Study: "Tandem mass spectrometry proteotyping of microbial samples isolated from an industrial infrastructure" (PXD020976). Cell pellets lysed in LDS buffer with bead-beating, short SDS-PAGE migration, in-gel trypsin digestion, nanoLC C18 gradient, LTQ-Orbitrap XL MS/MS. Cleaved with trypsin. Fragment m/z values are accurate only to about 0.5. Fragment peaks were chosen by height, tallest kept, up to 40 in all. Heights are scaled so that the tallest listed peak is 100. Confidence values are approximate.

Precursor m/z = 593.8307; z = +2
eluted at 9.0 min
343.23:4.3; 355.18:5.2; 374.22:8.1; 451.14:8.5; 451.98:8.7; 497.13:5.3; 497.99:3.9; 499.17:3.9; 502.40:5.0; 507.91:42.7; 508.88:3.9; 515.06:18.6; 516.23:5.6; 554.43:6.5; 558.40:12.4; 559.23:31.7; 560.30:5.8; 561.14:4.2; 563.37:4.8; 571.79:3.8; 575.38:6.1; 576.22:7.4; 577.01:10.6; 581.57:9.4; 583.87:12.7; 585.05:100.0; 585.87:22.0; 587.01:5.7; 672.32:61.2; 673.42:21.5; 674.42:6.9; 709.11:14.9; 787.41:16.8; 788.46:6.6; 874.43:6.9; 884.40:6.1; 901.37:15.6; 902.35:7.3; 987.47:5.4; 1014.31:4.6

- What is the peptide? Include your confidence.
  ATLNDLGQAKR (very high, 99%)

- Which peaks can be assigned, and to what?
  - prec-H2O 2+, 585.05
- y6, 672.32
- y9 2+, 507.91
- y5, 559.23
- y6 isotope, 673.42
- b5, 515.06
- y7, 787.41
- y8, 901.37
- y10 2+, 558.40
- y8 2+, 451.14
- y3, 374.22
- y8 isotope, 902.35
- y7 isotope, 788.46
- y5 isotope, 560.30
- b5 isotope, 516.23
- b5-H2O, 497.13

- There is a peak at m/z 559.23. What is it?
  The ion observed at m/z 559.23 is y5. It represents the last 5 residues (GQAKR), charge 1+.

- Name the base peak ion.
  Identity of m/z 585.05: prec-H2O 2+ - the whole peptide after loss of water.

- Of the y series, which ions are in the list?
  y3, y5, y6, y7, y8, y9 and y10.